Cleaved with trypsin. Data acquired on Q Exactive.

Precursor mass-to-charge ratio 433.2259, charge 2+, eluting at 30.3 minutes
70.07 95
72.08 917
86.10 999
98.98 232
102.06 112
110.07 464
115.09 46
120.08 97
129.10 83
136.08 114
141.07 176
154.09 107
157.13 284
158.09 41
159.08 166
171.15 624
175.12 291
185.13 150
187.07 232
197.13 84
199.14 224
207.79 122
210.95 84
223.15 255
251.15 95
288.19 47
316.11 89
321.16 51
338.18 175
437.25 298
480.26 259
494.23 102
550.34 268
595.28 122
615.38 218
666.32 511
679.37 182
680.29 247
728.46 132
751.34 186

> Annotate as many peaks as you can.
y1 175.12
y2 338.18
y3 437.25
y4 550.34
y5 679.37
b2 187.07
b3 316.11
y1-NH3 158.09
y2-NH3 321.16
a2 159.08
immonium V 72.08
immonium L/I 86.10
immonium E 102.06
immonium Y 136.08

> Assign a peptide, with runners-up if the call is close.
ADELVYR (99%)

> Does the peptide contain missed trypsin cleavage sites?
No site was missed.

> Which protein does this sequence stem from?
Cytochrome P450 (RAM_11270, A0A9R0NU84), residues 382 to 388.

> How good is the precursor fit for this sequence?
Calculated m/z: 433.2243; error: +3.6 ppm.